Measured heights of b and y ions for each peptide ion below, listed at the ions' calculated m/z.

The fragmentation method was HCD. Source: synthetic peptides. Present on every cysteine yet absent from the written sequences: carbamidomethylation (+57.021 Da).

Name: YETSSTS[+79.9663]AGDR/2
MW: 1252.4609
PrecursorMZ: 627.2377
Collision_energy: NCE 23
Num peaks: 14
175.1190 4 y1
293.1132 85 b2
347.1674 6 y3
394.1609 21 b3
418.2045 4 y4
481.1929 30 b4
545.7061 3 y10 2+
568.2249 5 b5
585.2028 7 y5
686.2505 10 y6
773.2825 22 y7
860.3146 35 y8
961.3622 100 y9
1090.4048 4 y10

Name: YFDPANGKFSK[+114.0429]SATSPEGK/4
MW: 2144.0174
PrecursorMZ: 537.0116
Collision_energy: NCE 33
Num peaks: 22
147.1128 16 y1
204.1343 51 y2
215.6185 6 y4 2+
311.1390 26 b2
333.1768 7 y3
426.1660 20 b3
430.2296 83 y4
509.7618 5 y9 2+
517.2617 46 y5
553.2778 7 y10 2+
573.9602 60 y16 3+
612.3025 5 y17 3+
618.3093 71 y6
689.3464 41 y7
690.8595 11 y12 2+
719.3702 32 y13 2+
776.3785 100 y8
811.9103 35 y15 2+
860.4366 26 y16 2+
1018.5164 5 y9
1105.5483 10 y10
1252.6168 8 y11

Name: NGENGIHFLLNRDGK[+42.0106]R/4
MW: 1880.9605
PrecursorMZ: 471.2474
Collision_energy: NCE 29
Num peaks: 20
172.0717 13 b2
175.1190 6 y1
301.1143 6 b3
387.5560 2 y9 3+
394.2121 14 y6 2+
402.2459 9 y3
433.2423 66 y10 3+
450.7541 37 y7 2+
470.9370 11 y11 3+
489.9442 35 y12 3+
507.2962 43 y8 2+
517.2729 17 y4
527.9584 72 y13 3+
570.9727 8 y14 3+
580.8304 95 y9 2+
589.9798 52 y15 3+
649.3598 100 y10 2+
705.9019 8 y11 2+
734.4126 13 y12 2+
791.4341 11 y13 2+

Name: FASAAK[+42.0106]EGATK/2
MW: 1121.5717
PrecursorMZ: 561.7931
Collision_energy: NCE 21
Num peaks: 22
147.1128 7 y1
219.1128 59 b2
248.1605 11 y2
306.1448 19 b3
319.1976 5 y3
373.7058 4 y7 2+
376.2191 10 y4
377.1819 13 b4
409.2243 3 y8 2+
448.2191 11 b5
452.7404 64 y9 2+
488.2589 13 y10 2+
505.2617 17 y5
618.3246 9 b6
675.3672 32 y6
746.4043 59 y7
804.3887 4 b8
817.4414 25 y8
875.4258 8 b9
904.4734 100 y9
975.5106 12 y10
976.4734 6 b10

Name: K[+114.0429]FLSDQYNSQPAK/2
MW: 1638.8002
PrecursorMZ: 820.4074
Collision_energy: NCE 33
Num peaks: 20
147.1128 17 y1
218.1499 12 y2
315.2027 100 y3
390.2136 27 b2
443.2613 5 y4
503.2976 50 b3
530.2933 14 y5
590.3297 7 b4
644.3362 21 y6
705.3566 7 b5
807.3995 20 y7
833.4152 10 b6
935.4581 20 y8
996.4785 8 b7
1050.4851 29 y9
1137.5171 84 y10
1197.5535 6 b9
1250.6012 84 y11
1325.6121 8 b10
1397.6696 21 y12

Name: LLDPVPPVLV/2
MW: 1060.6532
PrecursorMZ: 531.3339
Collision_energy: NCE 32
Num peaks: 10
118.0863 23 y1
227.1754 17 b2
231.1703 54 y2
342.2024 24 b3
427.2915 8 y4
439.2551 18 b4
524.3442 100 y5
538.3235 35 b5
635.3763 79 b6
831.4974 56 b8

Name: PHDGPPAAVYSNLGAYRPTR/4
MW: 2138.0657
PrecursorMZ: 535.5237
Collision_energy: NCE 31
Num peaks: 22
175.1190 4 y1
235.1190 2 b2
252.6137 4 b5 2+
301.1401 10 b6 2+
336.6586 8 b7 2+
350.1459 3 b3
372.1772 9 b8 2+
373.2194 3 y3
407.1674 8 b4
410.7249 5 y7 2+
433.2264 2 y11 3+
467.2669 4 y8 2+
504.2201 12 b5
524.2883 12 y9 2+
567.8044 56 y10 2+
649.3360 100 y11 2+
672.3100 17 b7
698.8702 23 y12 2+
734.3888 19 y13 2+
743.3471 29 b8
769.9073 5 y14 2+
842.4155 10 b9

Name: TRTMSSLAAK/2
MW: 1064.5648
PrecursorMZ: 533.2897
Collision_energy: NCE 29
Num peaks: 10
147.1128 86 y1
218.1499 71 y2
289.1870 29 y3
389.1998 14 b7 2+
424.7184 29 b8 2+
664.3083 29 b6
777.3923 57 b7
808.4233 14 y8
848.4294 100 b8
919.4666 86 b9

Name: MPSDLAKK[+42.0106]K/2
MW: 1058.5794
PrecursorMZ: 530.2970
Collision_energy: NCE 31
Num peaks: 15
147.1128 6 y1
229.1005 4 b2
315.2209 2 y5 2+
316.1326 2 b3
416.2504 9 y7 2+
431.1595 3 b4
445.3133 4 y3
464.7767 100 y8 2+
516.3504 9 y4
615.2807 1 b6
629.4344 8 y5
744.4614 10 y6
831.4935 32 y7
913.4811 1 b8
928.5462 34 y8

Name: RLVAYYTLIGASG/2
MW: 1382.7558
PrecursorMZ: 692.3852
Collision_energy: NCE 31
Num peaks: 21
163.0713 42 y2
234.1084 6 y3
270.1924 1 b2
291.1299 7 y4
369.2609 3 b3
383.7159 3 b6 2+
404.2140 11 y5
434.2398 26 b7 2+
440.2980 6 b4
490.7818 20 b8 2+
517.2980 3 y6
547.3239 13 b9 2+
575.8346 13 b10 2+
603.3613 16 b5
618.3457 1 y7
766.4246 19 b6
867.4723 53 b7
980.5564 100 b8
1093.6405 42 b9
1150.6619 25 b10
1221.6990 14 b11